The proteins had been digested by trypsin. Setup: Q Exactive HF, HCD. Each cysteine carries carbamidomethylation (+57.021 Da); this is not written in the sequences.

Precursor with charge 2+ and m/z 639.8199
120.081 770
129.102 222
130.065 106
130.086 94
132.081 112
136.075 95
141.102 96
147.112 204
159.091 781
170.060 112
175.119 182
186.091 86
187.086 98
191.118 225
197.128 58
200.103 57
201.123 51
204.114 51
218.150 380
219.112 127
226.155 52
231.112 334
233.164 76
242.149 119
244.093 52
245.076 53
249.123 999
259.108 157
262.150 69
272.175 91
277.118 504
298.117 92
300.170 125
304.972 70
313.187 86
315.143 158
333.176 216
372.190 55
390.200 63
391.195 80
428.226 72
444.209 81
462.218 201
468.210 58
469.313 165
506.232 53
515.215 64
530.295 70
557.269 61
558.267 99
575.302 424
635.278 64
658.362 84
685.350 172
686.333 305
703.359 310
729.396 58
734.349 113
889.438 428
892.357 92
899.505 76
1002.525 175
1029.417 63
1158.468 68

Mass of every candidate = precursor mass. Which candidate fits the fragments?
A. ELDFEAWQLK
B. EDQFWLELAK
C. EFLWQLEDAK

Answer: C
b and y ions that find a matching peak: 2 for A, 4 for B and 10 for C.

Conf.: firm
Fragment ions: 147.112 is y1, 218.150 is y2, 333.176 is y3, 462.218 is y4, 575.302 is y5, 703.359 is y6, 889.438 is y7, 1002.525 is y8, 277.118 is b2, 390.200 is b3, 129.102 is y1-H2O, 130.086 is y1-NH3, 201.123 is y2-NH3, 444.209 is y4-H2O, 685.350 is y6-H2O, 259.108 is b2-H2O, 372.190 is b3-H2O, 558.267 is b4-H2O, 686.333 is b5-H2O, 249.123 is a2, 242.149 is int QL, 245.076 is int ED, 272.175 is int LW-CO, 300.170 is int LW, 315.143 is int WQ, 428.226 is int LWQ, 557.269 is int WQLE, 120.081 is imm(F), 159.091 is imm(W)